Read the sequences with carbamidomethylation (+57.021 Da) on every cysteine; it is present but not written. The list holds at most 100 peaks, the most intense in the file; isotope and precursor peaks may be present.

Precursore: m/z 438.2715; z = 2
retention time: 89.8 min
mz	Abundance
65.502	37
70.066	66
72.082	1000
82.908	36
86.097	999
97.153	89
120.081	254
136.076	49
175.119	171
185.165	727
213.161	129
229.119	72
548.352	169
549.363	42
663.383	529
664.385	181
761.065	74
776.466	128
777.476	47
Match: VLDLLFR
Confidence in the match: near certain, 99%
Other contenders: none
Chemical formula: C42H70N10O10 | Monoisotopic mass: 874.5276 Da | Cleavages seen: 4 of 6
Fragment annotation:
m/z 72.082: Imm-V
m/z 86.097: Imm-L/I
m/z 120.081: Imm-F
m/z 175.119: y(1)
m/z 185.165: a(2)
m/z 213.161: b(2)
m/z 229.119: internal-LD
m/z 548.352: y(4)
m/z 663.383: y(5)
m/z 664.385: y(5) isotope
m/z 776.466: y(6)
m/z 777.476: y(6) isotope

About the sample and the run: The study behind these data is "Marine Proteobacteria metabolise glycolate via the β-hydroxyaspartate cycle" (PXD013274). Sample origin: Paracoccus denitrificans PD1222. Sample conditions: strain: PD1222; material: cells; time: mid-exponential phase; extract: SDS lysate, tryptic peptides (SP3). Enzymatic digestion was performed using trypsin. Spectra were acquired on Q Exactive.